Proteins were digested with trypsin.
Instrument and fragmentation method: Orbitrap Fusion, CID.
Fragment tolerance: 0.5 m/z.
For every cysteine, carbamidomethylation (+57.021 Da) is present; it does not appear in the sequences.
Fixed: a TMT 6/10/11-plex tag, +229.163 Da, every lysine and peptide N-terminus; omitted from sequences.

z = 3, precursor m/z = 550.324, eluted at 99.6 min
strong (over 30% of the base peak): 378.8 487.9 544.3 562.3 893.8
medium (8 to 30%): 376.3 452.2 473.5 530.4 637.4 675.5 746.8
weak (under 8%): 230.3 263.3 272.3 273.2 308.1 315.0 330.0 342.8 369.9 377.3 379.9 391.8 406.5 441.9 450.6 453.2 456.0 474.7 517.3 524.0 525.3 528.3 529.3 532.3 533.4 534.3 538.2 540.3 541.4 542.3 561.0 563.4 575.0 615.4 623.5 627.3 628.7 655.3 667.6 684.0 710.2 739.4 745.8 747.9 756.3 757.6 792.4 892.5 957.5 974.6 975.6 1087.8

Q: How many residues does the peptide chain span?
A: Its length is 10 residues.

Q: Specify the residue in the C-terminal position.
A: That is lysine (K).

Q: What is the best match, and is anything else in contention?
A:
#1 RSPADFALWK (prob. 99%)

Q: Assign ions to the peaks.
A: 376.3 (y1), 562.3 (y2), 675.5 (y3), 746.8 (y4), 893.8 (y5), 540.3 (y7^2), 473.5 (b2), 378.8 (b5^2), 452.2 (b6^2), 974.6 (b7), 487.9 (b7^2), 1087.8 (b8), 637.4 (b9^2), 377.3 (y1 iso1), 474.7 (b2 iso1), 563.4 (y2 iso1), 747.9 (y4 iso1), 975.6 (b7 iso1)

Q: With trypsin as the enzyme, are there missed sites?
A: 1 (after R1).

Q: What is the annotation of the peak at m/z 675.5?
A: m/z 675.5 is identified as y3, representing the last 3 residues (LWK), charge 1+.

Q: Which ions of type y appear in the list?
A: y1, y2, y3, y4, y5 and y7.